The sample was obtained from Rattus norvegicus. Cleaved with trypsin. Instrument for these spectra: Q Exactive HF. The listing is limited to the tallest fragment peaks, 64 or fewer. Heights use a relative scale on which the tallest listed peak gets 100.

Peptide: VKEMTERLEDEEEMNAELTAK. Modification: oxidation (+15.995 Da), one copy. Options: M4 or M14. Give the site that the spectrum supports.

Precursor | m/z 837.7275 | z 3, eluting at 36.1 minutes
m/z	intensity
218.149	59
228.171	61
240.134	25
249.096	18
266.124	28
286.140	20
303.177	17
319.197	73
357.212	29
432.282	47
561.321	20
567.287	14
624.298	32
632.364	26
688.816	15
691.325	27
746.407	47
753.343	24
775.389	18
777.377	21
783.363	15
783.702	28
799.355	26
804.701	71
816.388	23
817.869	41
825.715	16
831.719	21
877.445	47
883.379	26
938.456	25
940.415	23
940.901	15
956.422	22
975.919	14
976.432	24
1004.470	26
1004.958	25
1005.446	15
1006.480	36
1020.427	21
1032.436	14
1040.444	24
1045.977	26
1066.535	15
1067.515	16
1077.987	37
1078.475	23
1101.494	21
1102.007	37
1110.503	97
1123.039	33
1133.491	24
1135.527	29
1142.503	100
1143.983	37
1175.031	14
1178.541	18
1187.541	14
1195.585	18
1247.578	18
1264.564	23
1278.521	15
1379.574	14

A fit to b13^2 at 817.869, y8 at 877.445 and y9 at 1006.480 is obtained with M4 and not with M14. VKEM(+15.99)TERLEDEEEMNAELTAK, modified at M4.

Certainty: 99%
Identified fragments: 218.15 = y2 | 319.20 = y3 | 432.28 = y4 | 561.32 = y5 | 632.36 = y6 | 746.41 = y7 | 877.45 = y8 | 1006.48 = y9 | 1135.53 = y10 | 1264.56 = y11 | 1379.57 = y12 | 1004.47 = y17^2 | 1077.99 = y18^2 | 1142.50 = y19^2 | 804.70 = y20^3 | 228.17 = b2 | 357.21 = b3 | 1247.58 = b10 | 624.30 = b10^2 | 688.82 = b11^2 | 753.34 = b12^2 | 817.87 = b13^2 | 883.38 = b14^2 | 940.42 = b15^2 | 975.92 = b16^2 | 1040.44 = b17^2 | 1045.98 = y18-CH4SO^2 | 1110.50 = y19-CH4SO^2 | 1133.49 = y19-H2O^2 | 816.39 = parent-CH4SO^3 | 831.72 = parent-H2O^3